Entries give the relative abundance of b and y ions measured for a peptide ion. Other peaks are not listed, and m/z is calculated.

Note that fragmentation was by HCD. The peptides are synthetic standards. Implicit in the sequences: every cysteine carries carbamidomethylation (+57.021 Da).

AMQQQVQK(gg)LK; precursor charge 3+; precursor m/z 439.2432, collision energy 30
147.11 ... 500 "y1"
203.08 ... 390 "b2"
260.20 ... 420 "y2"
331.14 ... 280 "b3"
459.20 ... 310 "b4"
502.33 ... 989 "y3"
587.26 ... 400 "b5"
630.39 ... 999 "y4"
729.46 ... 500 "y5"
857.52 ... 250 "y6"

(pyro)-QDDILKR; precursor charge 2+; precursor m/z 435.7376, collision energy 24
175.12 ... 360 "y1"
227.07 ... 40 "b2"
265.19 ... 490 "y4 2+"
303.21 ... 559 "y2"
322.71 ... 430 "y5 2+"
342.09 ... 110 "b3"
380.22 ... 40 "y6 2+"
416.30 ... 999 "y3"
455.18 ... 370 "b4"
529.38 ... 80 "y4"
568.26 ... 50 "b5"
644.41 ... 30 "y5"

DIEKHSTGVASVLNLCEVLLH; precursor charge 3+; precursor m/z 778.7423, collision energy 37
156.08 ... 999 "y1"
229.12 ... 200 "b2"
269.16 ... 320 "y2"
312.16 ... 40 "b5 2+"
358.16 ... 90 "b3"
382.24 ... 200 "y3"
481.31 ... 80 "y4"
484.25 ... 80 "b9 2+"
519.76 ... 110 "b10 2+"
563.28 ... 150 "b11 2+"
610.36 ... 80 "y5"
726.38 ... 40 "b14 2+"
770.39 ... 230 "y6"
868.42 ... 60 "b8"
883.47 ... 70 "y7"
967.48 ... 80 "b9"
997.51 ... 150 "y8"
1038.52 ... 80 "b10"
1110.60 ... 90 "y9"
1125.55 ... 50 "b11"
1224.62 ... 50 "b12"

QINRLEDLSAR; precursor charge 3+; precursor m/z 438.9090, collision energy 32
167.10 ... 10 "y3 2+"
175.12 ... 360 "y1"
223.64 ... 20 "y4 2+"
242.15 ... 20 "b2"
246.16 ... 150 "y2"
333.19 ... 759 "y3"
377.71 ... 10 "b6 2+"
446.27 ... 729 "y4"
480.27 ... 130 "y8 2+"
512.29 ... 20 "b4"
537.29 ... 999 "y9 2+"
561.30 ... 659 "y5"
570.80 ... 10 "b10 2+"
593.83 ... 280 "y10 2+"
690.34 ... 200 "y6"
754.42 ... 10 "b6"
803.43 ... 100 "y7"
869.45 ... 20 "b7"

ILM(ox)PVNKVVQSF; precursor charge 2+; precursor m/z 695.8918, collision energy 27
166.09 ... 110 "y1"
227.18 ... 260 "b2"
253.12 ... 210 "y2"
374.21 ... 450 "b3"
381.18 ... 80 "y3"
456.27 ... 20 "b8 2+"
480.25 ... 20 "y4"
509.29 ... 60 "y9 2+"
569.84 ... 30 "b10 2+"
570.33 ... 60 "b5"
582.81 ... 340 "y10 2+"
613.35 ... 20 "b11 2+"
639.35 ... 20 "y11 2+"
684.37 ... 20 "b6"
707.41 ... 30 "y6"
812.47 ... 20 "b7"
821.45 ... 100 "y7"
911.54 ... 100 "b8"
920.52 ... 30 "y8"
1010.61 ... 160 "b9"
1017.57 ... 999 "y9"
1138.67 ... 80 "b10"
1164.61 ... 110 "y10"

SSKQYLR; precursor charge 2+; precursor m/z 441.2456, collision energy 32
175.07 ... 90 "b2"
175.12 ... 310 "y1"
288.20 ... 80 "y2"
303.17 ... 20 "b3"
354.21 ... 240 "y5 2+"
397.73 ... 190 "y6 2+"
431.22 ... 120 "b4"
451.27 ... 400 "y3"
579.32 ... 999 "y4"
707.42 ... 300 "y5"
794.45 ... 40 "y6"

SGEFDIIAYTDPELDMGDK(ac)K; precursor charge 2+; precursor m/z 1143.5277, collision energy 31
145.06 ... 40 "b2"
274.10 ... 210 "b3"
317.22 ... 210 "y2"
421.17 ... 50 "b4"
489.27 ... 170 "y4"
536.20 ... 340 "b5"
620.31 ... 350 "y5"
649.28 ... 310 "b6"
735.33 ... 140 "y6"
762.37 ... 50 "b7"
833.40 ... 50 "b8"
848.42 ... 80 "y7"
1074.51 ... 999 "y9"
1189.54 ... 260 "y10"
1290.59 ... 210 "y11"
1453.65 ... 270 "y12"
1524.69 ... 370 "y13"
1637.77 ... 80 "y14"

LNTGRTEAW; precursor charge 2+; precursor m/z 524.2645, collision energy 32
205.10 ... 400 "y1"
228.13 ... 240 "b2"
276.13 ... 150 "y2"
329.18 ... 40 "b3"
542.30 ... 20 "b5"
662.33 ... 30 "y5"
719.35 ... 320 "y6"
772.39 ... 350 "b7"
820.39 ... 999 "y7"
843.43 ... 320 "b8"
934.44 ... 519 "y8"

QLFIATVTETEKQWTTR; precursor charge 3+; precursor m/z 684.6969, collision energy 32
175.12 ... 60 "y1"
242.15 ... 180 "b2"
276.17 ... 40 "y2"
377.21 ... 100 "y3"
389.22 ... 120 "b3"
410.23 ... 30 "y6 2+"
525.27 ... 80 "y8 2+"
563.29 ... 180 "y4"
589.79 ... 70 "y9 2+"
640.32 ... 330 "y10 2+"
689.85 ... 190 "y11 2+"
691.35 ... 240 "y5"
740.38 ... 490 "y12 2+"
775.89 ... 999 "y13 2+"
819.45 ... 210 "y6"
832.44 ... 290 "y14 2+"
905.97 ... 360 "y15 2+"
948.49 ... 160 "y7"
962.51 ... 10 "y16 2+"
1049.54 ... 290 "y8"
1178.58 ... 170 "y9"
1279.63 ... 380 "y10"
1378.70 ... 70 "y11"
1479.74 ... 30 "y12"
1550.78 ... 50 "y13"

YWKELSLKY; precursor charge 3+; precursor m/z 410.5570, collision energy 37
182.08 ... 340 "y1"
304.15 ... 20 "b4 2+"
310.18 ... 999 "y2"
350.15 ... 140 "b2"
423.26 ... 100 "y3"
440.76 ... 40 "y7 2+"
478.24 ... 50 "b3"
510.29 ... 220 "y4"
607.29 ... 150 "b4"
623.38 ... 70 "y5"
752.42 ... 100 "y6"
880.51 ... 100 "y7"